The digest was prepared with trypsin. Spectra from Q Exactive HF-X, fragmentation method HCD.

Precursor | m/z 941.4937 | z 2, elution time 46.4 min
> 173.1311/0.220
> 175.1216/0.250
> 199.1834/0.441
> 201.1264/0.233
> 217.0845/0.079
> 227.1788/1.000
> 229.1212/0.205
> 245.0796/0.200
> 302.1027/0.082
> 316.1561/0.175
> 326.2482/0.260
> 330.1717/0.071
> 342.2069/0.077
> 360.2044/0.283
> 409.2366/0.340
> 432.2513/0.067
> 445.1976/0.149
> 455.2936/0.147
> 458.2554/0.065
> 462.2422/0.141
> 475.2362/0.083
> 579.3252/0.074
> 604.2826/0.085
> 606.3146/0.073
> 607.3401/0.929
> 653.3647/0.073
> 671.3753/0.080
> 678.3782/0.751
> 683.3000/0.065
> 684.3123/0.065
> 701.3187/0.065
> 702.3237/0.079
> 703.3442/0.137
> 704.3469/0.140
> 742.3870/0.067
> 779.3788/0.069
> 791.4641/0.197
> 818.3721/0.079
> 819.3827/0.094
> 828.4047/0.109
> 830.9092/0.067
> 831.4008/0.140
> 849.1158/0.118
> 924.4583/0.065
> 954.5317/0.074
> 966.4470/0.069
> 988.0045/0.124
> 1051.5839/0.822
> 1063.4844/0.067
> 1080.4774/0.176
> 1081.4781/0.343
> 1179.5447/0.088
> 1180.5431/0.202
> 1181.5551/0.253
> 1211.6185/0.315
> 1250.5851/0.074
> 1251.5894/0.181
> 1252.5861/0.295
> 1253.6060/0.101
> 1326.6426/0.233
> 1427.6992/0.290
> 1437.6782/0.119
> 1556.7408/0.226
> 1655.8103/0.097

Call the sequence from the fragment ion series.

Precursor neutral mass is 1880.973 Da (m/z 941.4937, charge state 2+).

y series | from C-terminus | start H2O + H+ (19.018):
y1 175.1216: +156.1038 = R
y3 409.2366: +234.1150 = a gap consistent with A + Y, or F + S, or H + P
y5 607.3401: +198.1035 = a gap consistent with P + T
y6 678.3782: +71.0381 = A
y7 791.4641: +113.0859 = L/I
y8 954.5317: +163.0676 = Y
y9 1051.5839: +97.0522 = P
y10 1211.6185: +160.0346 = C(+57.02)
y11 1326.6426: +115.0241 = D
y12 1427.6992: +101.0566 = T
y13 1556.7408: +129.0416 = E
y14 1655.8103: +99.0695 = V
MH+ - last y ion: 226.17 = a mass that would fit L/I + L/I

b series (read from the N-terminus; start 1.007, a proton):
b2 227.1788: +226.1715 = a mass that would fit L/I + L/I
b3 326.2482: +99.0694 = V
b4 455.2936: +129.0454 = E
b6 671.3753: +216.0817 = a gap consistent with D + T, or E + S
b7 831.4008: +160.0255 = C(+57.02)

Together the steps give [226.1715]VETDC(+57.02)PYLA[198.1035][234.1150]R, with each open stretch written as its mass. Each L may be isoleucine.

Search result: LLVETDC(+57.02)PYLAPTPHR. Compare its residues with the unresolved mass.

226.1715 = LL (calculated 226.168)
198.1035 = PT (calculated 198.100)
234.1150 = PH (calculated 234.112)
Calculated mass 1880.945 Da; observed 1880.973 Da.

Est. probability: 99%
Identified fragments: y1+ = 175.1216, a2+ = 199.1834, VE-CO internal = 201.1264, TD internal = 217.0845, b2+ = 227.1788, VE internal = 229.1212, b3+ = 326.2482, VET internal = 330.1717, LVE internal = 342.2069, y3+ = 409.2366, VETD internal = 445.1976, b4+ = 455.2936, y10++ = 606.3146, y5+ = 607.3401, b6-H2O+ = 653.3647, b6+ = 671.3753, y6+ = 678.3782, y7+ = 791.4641, y14++ = 828.4047, b7+ = 831.4008, y8+ = 954.5317, y9+ = 1051.5839, y10+ = 1211.6185, y11+ = 1326.6426, y12+ = 1427.6992, y13+ = 1556.7408, y14+ = 1655.8103